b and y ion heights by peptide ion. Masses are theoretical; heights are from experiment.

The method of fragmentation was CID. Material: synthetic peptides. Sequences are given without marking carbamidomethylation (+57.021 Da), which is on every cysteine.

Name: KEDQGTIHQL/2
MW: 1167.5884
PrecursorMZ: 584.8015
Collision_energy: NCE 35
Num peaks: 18
258.145 2 b2
260.160 3 y2
330.153 1 b6 2+
373.172 15 b3
386.695 2 b7 2+
397.219 4 y3
455.225 6 b8 2+
456.233 2 y8 2+
510.303 37 y4
519.254 100 b9 2+
520.754 3 y9 2+
558.252 3 b5
659.299 4 b6
668.373 1 y6
796.431 23 y7
909.442 3 b8
911.458 3 y8
1040.501 2 y9

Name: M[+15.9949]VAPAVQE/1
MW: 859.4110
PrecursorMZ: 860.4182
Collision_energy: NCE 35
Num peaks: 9
276.119 2 y2
318.148 6 b3
375.187 3 y3
415.201 3 b4
486.238 10 b5
543.277 100 y5
585.307 47 b6
614.314 30 y6
713.365 34 b7

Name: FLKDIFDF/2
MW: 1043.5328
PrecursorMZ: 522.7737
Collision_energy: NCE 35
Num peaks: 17
166.086 40 y1
252.644 2 b4 2+
261.160 22 b2
281.113 36 y2
389.255 4 b3
392.697 5 y6 2+
428.182 16 y3
440.234 96 b7 2+
449.239 5 y7 2+
504.282 27 b4
541.266 9 y4
617.366 22 b5
656.293 7 y5
764.434 53 b6
784.388 69 y6
879.461 100 b7
897.472 4 y7

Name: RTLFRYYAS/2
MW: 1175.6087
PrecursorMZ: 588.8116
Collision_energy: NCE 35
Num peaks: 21
177.087 1 y2
258.156 3 b2
337.708 35 b5 2+
340.150 2 y3
371.240 8 b3
403.695 4 y6 2+
419.240 16 b6 2+
460.237 3 y7 2+
500.772 46 b7 2+
503.214 8 y4
510.761 4 y8 2+
518.309 24 b4
536.290 100 b8 2+
659.315 5 y5
674.410 9 b5
806.383 14 y6
837.473 1 b6
919.467 26 y7
1000.536 3 b7
1020.515 59 y8
1071.573 3 b8

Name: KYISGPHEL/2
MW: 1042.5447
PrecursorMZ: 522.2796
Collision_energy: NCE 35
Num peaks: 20
246.644 5 b4 2+
261.145 3 y2
275.155 5 b5 2+
292.166 7 b2
320.158 4 y6 2+
392.211 20 b7 2+
398.203 4 y3
405.250 11 b3
456.732 100 b8 2+
458.232 1 y8 2+
492.282 7 b4
495.256 14 y4
549.303 2 b5
552.278 11 y5
639.310 31 y6
646.356 1 b6
752.394 30 y7
783.415 21 b7
912.457 2 b8
915.457 42 y8

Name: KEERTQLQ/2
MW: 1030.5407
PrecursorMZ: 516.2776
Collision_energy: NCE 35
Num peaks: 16
147.076 9 y1
258.145 9 b2
260.160 18 y2
272.148 3 b4 2+
386.701 21 b6 2+
387.187 15 b3
388.219 12 y3
443.243 76 b7 2+
452.230 12 y7 2+
489.267 85 y4
543.289 6 b4
644.336 100 b5
645.368 33 y5
772.395 42 b6
885.479 76 b7
903.453 6 y7

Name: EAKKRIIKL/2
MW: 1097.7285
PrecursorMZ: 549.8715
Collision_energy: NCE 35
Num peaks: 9
260.197 15 y2
420.277 11 b7 2+
449.832 19 y7 2+
484.324 100 b8 2+
485.350 26 y8 2+
642.466 7 y5
726.462 4 b6
770.561 11 y6
839.546 19 b7

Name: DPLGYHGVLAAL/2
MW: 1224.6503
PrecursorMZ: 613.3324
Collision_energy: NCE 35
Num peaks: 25
203.139 8 y2
213.087 3 b2
274.176 3 y3
326.171 4 b3
342.161 2 b6 2+
370.672 1 b7 2+
383.193 9 b4
387.260 8 y4
476.748 7 b9 2+
486.329 1 y5
507.293 3 y10 2+
512.267 28 b10 2+
546.256 6 b5
547.785 100 b11 2+
555.819 4 y11 2+
680.409 2 y7
683.315 2 b6
740.336 3 b7
839.405 20 b8
843.472 3 y8
900.494 7 y9
952.489 16 b9
1013.578 3 y10
1023.526 27 b10
1094.563 10 b11

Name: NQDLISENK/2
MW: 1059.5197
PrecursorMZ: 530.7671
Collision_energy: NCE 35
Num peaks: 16
243.109 35 b2
261.156 14 y2
358.136 14 b3
390.198 9 y3
409.716 12 y7 2+
471.220 33 b4
473.746 16 y8 2+
477.230 81 y4
584.304 28 b5
590.314 37 y5
671.336 12 b6
703.398 21 y6
800.378 9 b7
818.425 100 y7
914.421 9 b8
946.484 2 y8

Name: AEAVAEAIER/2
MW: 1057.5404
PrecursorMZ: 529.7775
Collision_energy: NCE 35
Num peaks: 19
175.119 3 y1
201.087 18 b2
272.124 27 b3
304.162 12 y2
344.685 4 y6 2+
371.193 29 b4
417.246 16 y3
429.738 9 y8 2+
442.230 18 b5
488.283 19 y4
494.259 2 y9 2+
571.272 10 b6
617.325 36 y5
642.309 10 b7
688.362 100 y6
755.393 10 b8
787.431 24 y7
858.468 40 y8
884.436 6 b9

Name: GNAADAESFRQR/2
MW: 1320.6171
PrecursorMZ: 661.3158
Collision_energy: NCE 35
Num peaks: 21
243.109 3 b3
303.178 4 y2
411.714 3 y6 2+
429.173 3 b5
447.233 100 y7 2+
459.279 1 y3
500.210 2 b6
504.746 4 y8 2+
540.265 3 y9 2+
574.260 1 b11 2+
575.784 6 y10 2+
606.347 4 y4
629.253 8 b7
632.805 6 y11 2+
693.379 10 y5
822.422 2 y6
893.459 3 y7
1008.486 1 y8
1019.454 5 b10
1079.523 2 y9
1147.513 9 b11

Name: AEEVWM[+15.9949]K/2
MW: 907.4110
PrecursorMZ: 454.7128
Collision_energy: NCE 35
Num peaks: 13
147.113 2 y1
201.087 39 b2
294.148 5 y2
330.130 13 b3
354.673 1 y5 2+
419.194 4 y6 2+
429.198 12 b4
480.228 29 y3
579.296 26 y4
615.277 3 b5
708.339 100 y5
762.313 6 b6
837.381 1 y6

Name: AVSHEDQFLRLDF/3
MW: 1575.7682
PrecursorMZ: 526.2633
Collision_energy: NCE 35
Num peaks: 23
166.086 9 y1
171.113 3 b2
281.113 6 y2
320.140 2 b6 2+
332.195 5 y5 2+
384.170 19 b7 2+
394.197 5 y3
395.204 2 b4
405.729 13 y6 2+
457.704 27 b8 2+
469.758 5 y7 2+
514.246 8 b9 2+
550.298 22 y4
591.793 19 y9 2+
639.273 6 b6
648.838 15 b11 2+
663.382 53 y5
703.839 41 y11 2+
706.352 100 b12 2+
753.373 2 y12 2+
767.332 18 b7
810.451 25 y6
914.400 7 b8

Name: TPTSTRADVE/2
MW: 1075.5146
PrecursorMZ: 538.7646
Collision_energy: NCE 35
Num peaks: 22
199.108 13 b2
247.129 14 y2
295.151 3 y5 2+
300.155 3 b3
358.190 1 b7 2+
362.156 3 y3
387.187 4 b4
389.190 1 y7 2+
415.704 44 b8 2+
433.193 5 y4
439.714 18 y8 2+
465.238 84 b9 2+
488.235 100 b5
589.294 8 y5
644.336 9 b6
690.342 19 y6
715.373 9 b7
777.374 31 y7
830.400 31 b8
878.421 58 y8
929.469 41 b9
975.474 2 y9